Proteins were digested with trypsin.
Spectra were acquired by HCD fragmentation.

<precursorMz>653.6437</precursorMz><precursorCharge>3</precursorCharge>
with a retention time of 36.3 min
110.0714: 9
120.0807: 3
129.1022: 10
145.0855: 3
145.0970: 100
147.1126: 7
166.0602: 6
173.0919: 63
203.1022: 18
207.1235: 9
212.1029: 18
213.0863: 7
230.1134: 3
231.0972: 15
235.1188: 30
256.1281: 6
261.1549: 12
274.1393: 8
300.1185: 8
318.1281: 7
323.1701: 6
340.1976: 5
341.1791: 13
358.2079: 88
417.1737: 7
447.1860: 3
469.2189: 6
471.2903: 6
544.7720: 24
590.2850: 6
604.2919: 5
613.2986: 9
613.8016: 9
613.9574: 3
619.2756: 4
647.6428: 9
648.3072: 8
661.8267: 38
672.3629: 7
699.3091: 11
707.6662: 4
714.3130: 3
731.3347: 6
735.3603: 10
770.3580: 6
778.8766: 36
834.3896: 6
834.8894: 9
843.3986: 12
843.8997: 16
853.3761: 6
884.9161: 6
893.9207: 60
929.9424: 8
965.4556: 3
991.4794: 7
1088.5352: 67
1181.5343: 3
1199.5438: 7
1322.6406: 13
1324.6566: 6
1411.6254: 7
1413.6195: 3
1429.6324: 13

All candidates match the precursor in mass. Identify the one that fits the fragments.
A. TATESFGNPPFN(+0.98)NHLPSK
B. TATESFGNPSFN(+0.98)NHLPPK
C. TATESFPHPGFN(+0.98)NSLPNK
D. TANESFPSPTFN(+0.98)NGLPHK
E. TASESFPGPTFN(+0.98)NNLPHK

It is C, TATESFPHPGFN(+0.98)NSLPNK.

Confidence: 95%
Could also be: TATESFPHPGFNN(+0.98)SLPNK: 5%
Marked peaks for the first candidate: 147.11: y1, 261.15: y2, 358.21: y3, 471.29: y4, 672.36: y6, 991.48: y9, 1088.54: y10, 544.77: y10²⁺, 613.30: y11²⁺, 1322.64: y12, 661.83: y12²⁺, 735.36: y13²⁺, 778.88: y14²⁺, 843.40: y15²⁺, 893.92: y16²⁺, 173.09: b2, 274.14: b3, 129.10: y1-H2O, 340.20: y3-H2O, 341.18: y3-NH3, 604.29: y11-H2O²⁺, 834.39: y15-H2O²⁺, 834.89: y15-NH3²⁺, 884.92: y16-H2O²⁺, 256.13: b3-H2O, 619.28: b6-H2O, 853.38: b8-H2O, 145.10: a2, 647.64: p-H2O³⁺, 203.10: TE-CO internal, 207.12: PH-CO internal, 212.10: PN internal, 213.09: TE-H2O internal, 231.10: TE internal, 235.12: PH internal, 300.12: TES-H2O internal, 318.13: TES internal, 417.17: PGFN(+0.98) internal, 469.22: SFPH internal, 110.07: immonium H, 120.08: immonium F, 613.80: y11²⁺ 13C, 843.90: y15²⁺ 13C